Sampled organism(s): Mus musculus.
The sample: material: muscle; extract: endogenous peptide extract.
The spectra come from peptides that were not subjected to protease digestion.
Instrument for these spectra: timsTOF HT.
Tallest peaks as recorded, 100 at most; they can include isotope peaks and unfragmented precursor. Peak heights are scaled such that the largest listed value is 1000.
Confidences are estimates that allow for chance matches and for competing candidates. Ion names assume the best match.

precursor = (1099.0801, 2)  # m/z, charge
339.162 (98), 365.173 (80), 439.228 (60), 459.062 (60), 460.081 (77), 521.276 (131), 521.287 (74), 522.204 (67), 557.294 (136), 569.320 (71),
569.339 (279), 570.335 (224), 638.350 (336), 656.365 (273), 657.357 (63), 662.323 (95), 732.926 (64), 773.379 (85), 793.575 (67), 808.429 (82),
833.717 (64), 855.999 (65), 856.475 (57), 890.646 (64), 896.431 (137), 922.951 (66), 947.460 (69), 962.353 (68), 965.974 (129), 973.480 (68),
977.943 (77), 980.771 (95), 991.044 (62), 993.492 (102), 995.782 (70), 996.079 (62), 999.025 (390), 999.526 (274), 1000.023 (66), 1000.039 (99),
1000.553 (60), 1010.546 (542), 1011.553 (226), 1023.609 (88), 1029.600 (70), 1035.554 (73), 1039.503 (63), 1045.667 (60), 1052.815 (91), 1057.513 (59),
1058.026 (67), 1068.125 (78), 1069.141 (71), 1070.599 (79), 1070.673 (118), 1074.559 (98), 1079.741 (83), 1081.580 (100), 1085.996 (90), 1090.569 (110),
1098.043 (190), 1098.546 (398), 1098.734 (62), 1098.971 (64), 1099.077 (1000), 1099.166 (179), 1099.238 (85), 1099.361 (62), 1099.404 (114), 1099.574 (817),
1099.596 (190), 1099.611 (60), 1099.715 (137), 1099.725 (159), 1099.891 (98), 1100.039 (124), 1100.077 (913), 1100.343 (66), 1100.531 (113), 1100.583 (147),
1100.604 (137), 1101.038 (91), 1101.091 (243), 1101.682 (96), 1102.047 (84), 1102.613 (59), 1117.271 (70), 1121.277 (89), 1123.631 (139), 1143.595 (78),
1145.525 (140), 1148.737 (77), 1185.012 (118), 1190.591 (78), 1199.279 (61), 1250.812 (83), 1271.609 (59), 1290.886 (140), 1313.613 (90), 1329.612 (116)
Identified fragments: 569.320 y5, 856.475 y8 +SLS, 1010.546 y10 +PG, 1123.631 y11 +L, 999.025 y20^2, 557.294 b6, 656.365 b7 +V, 973.480 b10 +TSE, 638.350 b7-18, 1090.569 prec-17^2, 1099.077 prec^2, 999.526 y20^2+i, 1000.023 y20^2+2i, 1011.553 y10+i
Match: SLPSTAVTSETLPGSLSPPVEK (probable, 90%)
Theoretical neutral mass: 2196.1525 Da
Precursor mass error: -3.1 ppm
Bond coverage: 8 of 21
Protein match: Disks large homolog 1 (Dlg1, Q811D0)
Location: 86-107
Order not shown by the fragments: S1-L2, P3-A6, T8-E10, P13-G14, S15-S17, P18-K22